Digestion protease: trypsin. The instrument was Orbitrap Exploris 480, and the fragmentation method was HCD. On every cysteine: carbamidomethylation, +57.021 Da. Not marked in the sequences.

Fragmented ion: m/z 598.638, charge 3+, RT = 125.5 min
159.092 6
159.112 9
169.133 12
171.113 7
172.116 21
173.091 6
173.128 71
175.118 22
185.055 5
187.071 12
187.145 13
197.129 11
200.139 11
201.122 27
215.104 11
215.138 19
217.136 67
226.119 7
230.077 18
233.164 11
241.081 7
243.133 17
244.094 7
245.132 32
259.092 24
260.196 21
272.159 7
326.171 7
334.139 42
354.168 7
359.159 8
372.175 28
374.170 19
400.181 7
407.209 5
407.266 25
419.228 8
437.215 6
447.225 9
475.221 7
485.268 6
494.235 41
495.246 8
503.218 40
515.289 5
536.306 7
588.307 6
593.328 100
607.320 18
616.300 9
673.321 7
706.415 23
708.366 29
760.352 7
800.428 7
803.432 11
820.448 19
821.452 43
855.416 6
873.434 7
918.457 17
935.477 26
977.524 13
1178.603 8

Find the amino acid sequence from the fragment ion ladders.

The precursor appears at m/z 598.638 with charge 3+; its neutral mass is 1792.892 Da.

The y ladder begins at 19.018 (water plus a proton) and is read from the C-terminus:
y2 260.196: +241.178 = a gap that fits K + L/I (order open)
y3 407.266: +147.070 = F
y4 536.306: +129.040 = E
y5 593.328: +57.022 = G
y6 706.415: +113.087 = L/I
y7 820.448: +114.033 = N
y8 935.477: +115.029 = D
y ion 1178.603: +243.126 = a gap that fits D + K, or R + S (order open)
Gap between the last y ion and the whole peptide (MH+): 615.30 = a stretch that the mass alone does not identify

The b ions, taken from the N-terminus, build up from a proton (1.007):
b2 245.132: +244.125 = a gap that fits F + P, or L/I + M (order open)
b3 374.170: +129.038 = E
b4 503.218: +129.048 = E
b5 616.300: +113.082 = L/I
b6 673.321: +57.021 = G
b7 760.352: +87.031 = S

b 760.352 plus y 935.477 differs from the neutral mass plus two protons by 99.08 = V

Reading, N- to C-terminus: [244.125]EELGSVDNLGEF[241.178] (unresolved stretches are given as masses). Each L may be isoleucine.

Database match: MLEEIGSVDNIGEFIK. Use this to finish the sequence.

244.125: ML, 244.125 by calculation
241.178: IK, 241.179 by calculation
The whole peptide comes to 1792.892 Da, against 1792.892 measured.

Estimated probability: 99%
Fragment annotation: 260.196 -> y2 | 407.266 -> y3 | 536.306 -> y4 | 593.328 -> y5 | 706.415 -> y6 | 820.448 -> y7 | 935.477 -> y8 | 1178.603 -> y11 | 245.132 -> b2 | 374.170 -> b3 | 503.218 -> b4 | 616.300 -> b5 | 673.321 -> b6 | 760.352 -> b7 | 803.432 -> y7-NH3 | 918.457 -> y8-NH3 | 217.136 -> a2 | 475.221 -> a4 | 588.307 -> a5 | 334.139 -> int. GEF | 354.168 -> int. LEE-H2O | 372.175 -> int. LEE | 400.181 -> int. DNIG | 447.225 -> int. IGEF
Probable second peptide in the scan: SIATSIDQGVLTIGFDR/3 at m/z 598.32, with 175.118 -> y1 | 201.122 -> b2 | 272.159 -> b3 | 437.215 -> y3 | 494.235 -> y4 | 607.320 -> y5 | 708.366 -> y6 | 821.452 -> y7 | 873.434 -> b9